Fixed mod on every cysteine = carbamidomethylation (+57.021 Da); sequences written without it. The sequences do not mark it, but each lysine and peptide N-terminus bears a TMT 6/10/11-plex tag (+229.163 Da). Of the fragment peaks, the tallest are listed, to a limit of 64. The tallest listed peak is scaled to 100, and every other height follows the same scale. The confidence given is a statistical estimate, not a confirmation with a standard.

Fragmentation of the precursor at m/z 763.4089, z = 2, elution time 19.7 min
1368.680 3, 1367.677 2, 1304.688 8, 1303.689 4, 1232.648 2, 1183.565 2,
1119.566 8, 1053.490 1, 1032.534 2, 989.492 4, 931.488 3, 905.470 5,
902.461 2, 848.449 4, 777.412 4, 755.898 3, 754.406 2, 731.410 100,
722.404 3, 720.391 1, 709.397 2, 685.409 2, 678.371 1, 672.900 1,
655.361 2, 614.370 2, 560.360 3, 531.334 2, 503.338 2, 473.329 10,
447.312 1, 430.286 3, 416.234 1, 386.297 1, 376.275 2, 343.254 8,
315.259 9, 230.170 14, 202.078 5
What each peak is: 376.28: y1; 473.33: y2; 560.36: y3; 720.39: y4; 777.41: y5; 848.45: y6; 1183.57: y9; 343.25: b1; 430.29: b2; 531.33: b3; 678.37: b4; 1053.49: b8; 931.49: y7-CH4SO; 1032.53: y8-CH4SO; 1119.57: y9-CH4SO; 614.37: b4-CH4SO; 685.41: b5-CH4SO; 902.46: b7-CH4SO; 989.49: b8-CH4SO; 315.26: a1; 503.34: a3; 731.41: prec-CH4SO++; 754.41: prec-H2O++; 230.17: tag ion
First choice: ISTM(ox)AGCSPK
Estimated probability: 99%
PTMs: oxidation on M4
Chemical formula: C58[13C]8H114N14[15N]2O20S2
Theoretical neutral mass: 1524.8046 Da
Error: -0.9 ppm
Cleavages seen: 9 of 9
Observed mass: 1524.803 Da
Order not fixed by the main ion series: none

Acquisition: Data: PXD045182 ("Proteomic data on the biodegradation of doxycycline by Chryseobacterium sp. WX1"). Species: Chryseobacterium sp. P567. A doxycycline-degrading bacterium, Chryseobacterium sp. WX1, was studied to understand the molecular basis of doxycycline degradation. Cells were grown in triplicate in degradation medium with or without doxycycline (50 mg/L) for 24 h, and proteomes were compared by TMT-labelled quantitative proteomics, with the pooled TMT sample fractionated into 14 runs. Peptides were generated by digestion with trypsin. Tandem mass spectra were obtained on Orbitrap Exploris 480 by means of HCD fragmentation.